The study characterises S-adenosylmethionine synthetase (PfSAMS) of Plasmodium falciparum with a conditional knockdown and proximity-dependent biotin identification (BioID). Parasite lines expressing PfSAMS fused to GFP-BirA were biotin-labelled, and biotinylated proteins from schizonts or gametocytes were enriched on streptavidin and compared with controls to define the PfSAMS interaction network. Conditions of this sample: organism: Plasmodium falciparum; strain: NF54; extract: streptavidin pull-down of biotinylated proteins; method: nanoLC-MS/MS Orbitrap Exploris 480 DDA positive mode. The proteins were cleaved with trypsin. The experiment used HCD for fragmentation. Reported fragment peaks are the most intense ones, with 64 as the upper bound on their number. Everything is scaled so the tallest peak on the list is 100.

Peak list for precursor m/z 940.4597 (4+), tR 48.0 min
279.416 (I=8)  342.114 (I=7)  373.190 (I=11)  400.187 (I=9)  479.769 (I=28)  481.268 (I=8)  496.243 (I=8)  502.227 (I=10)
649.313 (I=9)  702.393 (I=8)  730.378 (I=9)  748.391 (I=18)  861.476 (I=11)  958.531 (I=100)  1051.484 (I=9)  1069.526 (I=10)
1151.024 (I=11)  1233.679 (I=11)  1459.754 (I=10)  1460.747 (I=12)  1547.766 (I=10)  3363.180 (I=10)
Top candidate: DVANLSGC(cam)HIMVMDEADKLLSPEFQPIVEELMK
Estimated confidence: tentative, 60%
Not ruled out: other (tentative, 40%)
Measured neutral mass: 3757.810 Da
Labelled peaks: {"y5": 649.313, "y6": 748.391, "y7": 861.476, "y8": 958.531, "y8^2": 479.769, "y10": 1233.679, "y12": 1459.754, "y12^2": 730.378, "b4": 400.187, "b5-NH3": 496.243, "internal FQP": 373.190, "internal PEFQ": 502.227, "y12 iso1": 1460.747}